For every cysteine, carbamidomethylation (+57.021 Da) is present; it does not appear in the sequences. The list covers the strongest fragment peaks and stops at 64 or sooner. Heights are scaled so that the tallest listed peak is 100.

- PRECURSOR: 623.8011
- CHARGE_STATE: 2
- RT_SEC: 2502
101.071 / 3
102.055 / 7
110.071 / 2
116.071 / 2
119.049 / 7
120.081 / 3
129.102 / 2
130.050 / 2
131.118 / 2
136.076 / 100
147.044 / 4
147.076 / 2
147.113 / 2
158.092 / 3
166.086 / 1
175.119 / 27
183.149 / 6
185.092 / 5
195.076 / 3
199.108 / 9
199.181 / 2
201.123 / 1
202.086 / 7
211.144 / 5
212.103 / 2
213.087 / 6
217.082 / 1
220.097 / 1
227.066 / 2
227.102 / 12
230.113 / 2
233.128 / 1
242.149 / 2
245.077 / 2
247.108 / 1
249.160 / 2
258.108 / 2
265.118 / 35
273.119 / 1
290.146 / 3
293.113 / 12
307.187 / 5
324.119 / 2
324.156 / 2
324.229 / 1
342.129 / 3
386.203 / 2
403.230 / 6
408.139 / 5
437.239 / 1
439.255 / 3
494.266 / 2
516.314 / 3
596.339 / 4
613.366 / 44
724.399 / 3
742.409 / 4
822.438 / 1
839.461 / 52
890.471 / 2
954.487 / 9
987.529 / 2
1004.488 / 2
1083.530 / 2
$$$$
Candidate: YEDPEPILDR (secure, 99%)
Share of listed intensity explained: 86%
Bonds covered: 9 of 9
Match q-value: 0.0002
Measured neutral mass: 1245.588 Da
Stretches of unproven order: none
Ions assigned:
y1 175.119
y2 290.146
y3 403.230
y4 516.314
y5 613.366
y5++ 307.187
y6 742.409
y7 839.461
y8 954.487
y9 1083.530
b2 293.113
b3 408.139
y1-NH3 158.092
y2-NH3 273.119
y3-NH3 386.203
y5-NH3 596.339
y6-H2O 724.399
y7-NH3 822.438
a2 265.118
int(PI-CO) 183.149
int(DP-CO) 185.092
int(PE-CO) 199.108
int(PI) 211.144
int(DP) 213.087
int(ED-CO) 217.082
int(ED-H2O) 227.066
int(PE) 227.102
int(ED) 245.077
int(EDP-H2O) 324.119
int(PEP) 324.156
int(PIL) 324.229
int(EDP) 342.129
int(PEPI) 437.239
int(PILD) 439.255
Imm-E 102.055
Imm-Y 136.076

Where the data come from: Sample organism: Synechococcus elongatus PCC 7942 = FACHB-805. Sample details: strain: PCC 7942; material: isolated thylakoid membranes; genotype: wild type; medium: BG11; treatment: growth light (40 µmol photons m-2 s-1); time: 14 days. The digest was prepared with trypsin. Which instrument? Q Exactive.